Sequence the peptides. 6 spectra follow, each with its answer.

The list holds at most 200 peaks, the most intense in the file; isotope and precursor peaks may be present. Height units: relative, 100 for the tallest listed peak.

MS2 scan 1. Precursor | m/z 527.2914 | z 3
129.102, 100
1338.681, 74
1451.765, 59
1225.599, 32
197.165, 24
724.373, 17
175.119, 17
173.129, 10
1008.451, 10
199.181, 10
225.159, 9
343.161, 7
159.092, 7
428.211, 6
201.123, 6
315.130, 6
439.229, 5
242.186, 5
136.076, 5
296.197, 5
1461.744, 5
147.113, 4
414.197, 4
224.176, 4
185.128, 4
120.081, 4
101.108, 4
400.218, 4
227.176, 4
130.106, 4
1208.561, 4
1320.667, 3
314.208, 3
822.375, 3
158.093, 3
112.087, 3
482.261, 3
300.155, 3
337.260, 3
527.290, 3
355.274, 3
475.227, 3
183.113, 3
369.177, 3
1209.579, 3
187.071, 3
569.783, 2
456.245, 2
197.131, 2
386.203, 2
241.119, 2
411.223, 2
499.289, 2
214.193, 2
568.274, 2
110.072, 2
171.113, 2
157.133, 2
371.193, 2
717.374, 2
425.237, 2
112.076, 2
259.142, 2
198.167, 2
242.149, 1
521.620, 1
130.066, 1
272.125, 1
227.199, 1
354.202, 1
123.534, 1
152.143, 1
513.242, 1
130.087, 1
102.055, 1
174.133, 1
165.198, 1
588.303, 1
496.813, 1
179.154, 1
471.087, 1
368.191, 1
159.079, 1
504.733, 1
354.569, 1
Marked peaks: 1338.681 (y10+), 1451.765 (y11+), 1225.599 (y9+), 724.373 (y5+), 175.119 (y1+), 173.129 (int(IS-CO)), 1008.451 (y7-NH3+), 199.181 (int(LI-CO)), 225.159 (b2-NH3+), 159.092 (immonium W), 201.123 (int(IS)), 439.229 (y3+), 242.186 (b2+), 136.076 (immonium Y), 296.197 (int(LIS-H2O)), 224.176 (b2-H2O+), 101.108 (a1+), 227.176 (int(LI)), 1208.561 (y9-NH3+), 1320.667 (y10-H2O+), 314.208 (int(LIS)), 822.375 (y6-NH3+), 158.093 (y1-NH3+), 112.087 (immonium R-NH3), 337.260 (b3-H2O+), 527.290 (precursor+++), 355.274 (b3+), 183.113 (int(IS-H2O)), 569.783 (y8++), 214.193 (a2+), 568.274 (y4+), 717.374 (y11-H2O++), 259.142 (y2-NH3+), 521.620 (precursor-NH3+++), 513.242 (y7++), 102.055 (immonium E), 174.133 (int(IS-CO) iso1), 504.733 (y7-NH3++)
Proposed sequence: KLISIWDREYTR
Match probability: 99%
Formula: C72H114N20O20 | Backbone bonds with an ion: 9 of 11 | From protein: Galactose-1-phosphate uridylyltransferase (galT, P39575) | Residues: 18-29

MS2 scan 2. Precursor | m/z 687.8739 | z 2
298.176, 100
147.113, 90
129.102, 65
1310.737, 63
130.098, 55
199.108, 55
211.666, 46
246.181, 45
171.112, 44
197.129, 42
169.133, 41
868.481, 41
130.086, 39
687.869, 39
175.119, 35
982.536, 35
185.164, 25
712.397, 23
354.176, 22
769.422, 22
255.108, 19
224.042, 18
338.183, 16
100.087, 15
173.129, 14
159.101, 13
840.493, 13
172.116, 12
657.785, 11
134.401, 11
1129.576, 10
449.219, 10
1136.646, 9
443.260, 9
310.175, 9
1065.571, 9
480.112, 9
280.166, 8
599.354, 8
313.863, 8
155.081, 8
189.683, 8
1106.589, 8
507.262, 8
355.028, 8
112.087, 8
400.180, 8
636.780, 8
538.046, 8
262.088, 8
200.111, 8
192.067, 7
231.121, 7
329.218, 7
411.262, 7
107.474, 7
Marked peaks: 147.113 (y1+), 129.102 (y1-H2O+), 246.181 (y2+), 868.481 (b8+), 130.086 (y1-NH3+), 982.536 (b9+), 712.397 (b6+), 354.176 (b3-NH3+), 769.422 (b7+), 255.108 (b2-NH3+), 840.493 (a8+), 1129.576 (b10+), 443.260 (y4-CH4SO+), 1065.571 (b10-CH4SO+), 599.354 (y6-CH4SO+), 507.262 (y4+), 112.087 (immonium R-NH3), 400.180 (int(EGVN)), 329.218 (y3-CH4SO+)
Proposed sequence: DRVLVEGVNM[+15.9949]VK
Match probability: 99%
Formula: C58H103N17O19S | Backbone bonds with an ion: 6 of 11 | From protein: Large ribosomal subunit protein uL24 (rplX, P0CI78) | Residues: 31-42

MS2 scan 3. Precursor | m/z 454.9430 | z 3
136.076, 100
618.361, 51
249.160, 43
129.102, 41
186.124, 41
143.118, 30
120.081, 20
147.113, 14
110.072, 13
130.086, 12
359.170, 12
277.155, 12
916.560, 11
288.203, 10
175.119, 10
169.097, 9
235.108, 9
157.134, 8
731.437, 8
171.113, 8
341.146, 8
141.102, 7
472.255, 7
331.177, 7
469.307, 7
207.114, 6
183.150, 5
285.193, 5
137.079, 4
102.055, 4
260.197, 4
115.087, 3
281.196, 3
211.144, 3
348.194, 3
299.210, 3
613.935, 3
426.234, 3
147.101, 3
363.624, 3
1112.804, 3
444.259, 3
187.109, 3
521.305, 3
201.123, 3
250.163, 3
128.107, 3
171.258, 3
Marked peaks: 136.076 (immonium Y), 618.361 (y6+), 249.160 (a2+), 129.102 (y1-H2O+), 186.124 (int(GK)), 143.118 (int(AV-CO)), 120.081 (immonium F), 147.113 (y1+), 130.086 (y1-NH3+), 359.170 (int(PGGF)), 277.155 (b2+), 916.560 (y9+), 235.108 (int(YA)), 731.437 (y7+), 171.113 (int(AV)), 472.255 (int(PGGFI)), 207.114 (int(YA-CO)), 183.150 (int(IP-CO)), 285.193 (int(VGK)), 137.079 (immonium Y iso1), 260.197 (y2+), 211.144 (int(IP)), 348.194 (b3+), 299.210 (int(GKI)), 521.305 (y5+), 250.163 (a2+ iso1)
Proposed sequence: LYAVGKIPGGFIK
Match probability: 99%
Formula: C67H107N15O15 | Backbone bonds with an ion: 8 of 12 | From protein: Polyribonucleotide nucleotidyltransferase (pnp, P50849) | Residues: 67-79

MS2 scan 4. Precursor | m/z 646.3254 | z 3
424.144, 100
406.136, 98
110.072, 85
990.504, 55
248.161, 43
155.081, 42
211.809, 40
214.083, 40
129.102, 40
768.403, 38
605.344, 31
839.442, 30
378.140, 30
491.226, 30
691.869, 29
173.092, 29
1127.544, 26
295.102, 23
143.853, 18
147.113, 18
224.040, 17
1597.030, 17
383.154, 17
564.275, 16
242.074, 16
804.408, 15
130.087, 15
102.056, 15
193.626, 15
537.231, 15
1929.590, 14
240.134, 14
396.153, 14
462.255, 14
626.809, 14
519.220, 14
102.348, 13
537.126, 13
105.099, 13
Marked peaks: 110.072 (immonium H), 129.102 (y1-H2O+), 691.869 (y13++), 1127.544 (b10+), 147.113 (y1+), 130.087 (y1-NH3+), 102.056 (immonium E), 537.231 (b4-H2O+), 462.255 (y4+)
Proposed sequence: YEVYVVTTATNHPDSLK
Match probability: 90%
Formula: C87H133N21O29 | Backbone bonds with an ion: 4 of 16

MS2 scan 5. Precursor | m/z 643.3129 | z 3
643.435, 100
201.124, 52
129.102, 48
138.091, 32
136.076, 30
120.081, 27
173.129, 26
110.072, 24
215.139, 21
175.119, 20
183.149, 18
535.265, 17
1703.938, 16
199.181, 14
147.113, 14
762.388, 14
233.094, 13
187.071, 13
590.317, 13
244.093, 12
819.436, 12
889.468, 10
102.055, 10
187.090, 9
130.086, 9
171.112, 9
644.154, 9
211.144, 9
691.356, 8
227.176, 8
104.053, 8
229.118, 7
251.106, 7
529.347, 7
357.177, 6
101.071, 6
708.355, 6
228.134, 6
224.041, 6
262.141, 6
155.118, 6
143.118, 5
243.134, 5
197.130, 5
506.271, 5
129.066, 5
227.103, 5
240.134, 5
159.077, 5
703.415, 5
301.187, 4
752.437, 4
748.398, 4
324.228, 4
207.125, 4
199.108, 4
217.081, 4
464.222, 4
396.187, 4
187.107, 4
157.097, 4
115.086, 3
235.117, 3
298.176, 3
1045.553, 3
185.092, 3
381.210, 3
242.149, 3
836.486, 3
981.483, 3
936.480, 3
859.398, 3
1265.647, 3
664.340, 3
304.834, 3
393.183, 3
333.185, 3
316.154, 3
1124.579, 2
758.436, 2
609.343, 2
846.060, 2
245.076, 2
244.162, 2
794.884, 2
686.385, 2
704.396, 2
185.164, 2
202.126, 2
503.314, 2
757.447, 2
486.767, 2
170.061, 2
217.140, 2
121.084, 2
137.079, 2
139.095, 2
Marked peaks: 201.124 (b2+), 120.081 (immonium F), 173.129 (a2+), 175.119 (y1+), 535.265 (y5+), 762.388 (y8+), 691.356 (y7+), 104.053 (immonium M), 228.134 (int(AGV)), 464.222 (y4+), 242.149 (int(LAG)), 333.185 (y3+), 316.154 (b3+), 202.126 (b2+ iso1), 486.767 (y10++), 121.084 (immonium F iso1)
Proposed sequence: SIDTSM[+15.9949]GFTPLAGVAMGTR
Match probability: 99%
Formula: C81H134N22O28S2 | Backbone bonds with an ion: 9 of 18 | From protein: Acetate kinase (ackA, P37877) | Residues: 221-239

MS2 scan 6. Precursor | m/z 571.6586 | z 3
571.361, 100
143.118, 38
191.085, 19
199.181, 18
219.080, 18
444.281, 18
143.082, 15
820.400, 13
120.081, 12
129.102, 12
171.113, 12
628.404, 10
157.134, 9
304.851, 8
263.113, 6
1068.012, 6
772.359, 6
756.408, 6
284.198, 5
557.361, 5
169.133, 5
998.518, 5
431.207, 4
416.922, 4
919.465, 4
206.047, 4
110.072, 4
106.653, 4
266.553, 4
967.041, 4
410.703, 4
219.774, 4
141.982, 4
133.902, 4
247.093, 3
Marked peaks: 191.085 (a2+), 219.080 (b2+), 444.281 (y4+), 129.102 (y1-H2O+), 628.404 (y6+), 557.361 (y5+)
Proposed sequence: SMLPQAATTAIALPLSK
Match probability: 90%
Formula: C76H133N19O23S | Backbone bonds with an ion: 4 of 16 | From protein: Antiholin-like protein LrgB (lrgB, P94516) | Residues: 125-141

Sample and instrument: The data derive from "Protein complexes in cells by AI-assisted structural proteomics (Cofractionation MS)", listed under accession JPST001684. Sampled organism(s): Bacillus subtilis subsp. subtilis str. 168. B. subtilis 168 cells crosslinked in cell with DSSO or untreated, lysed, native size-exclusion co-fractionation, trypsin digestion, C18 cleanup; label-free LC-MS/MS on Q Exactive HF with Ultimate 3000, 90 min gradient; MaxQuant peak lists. Digestion enzyme: trypsin.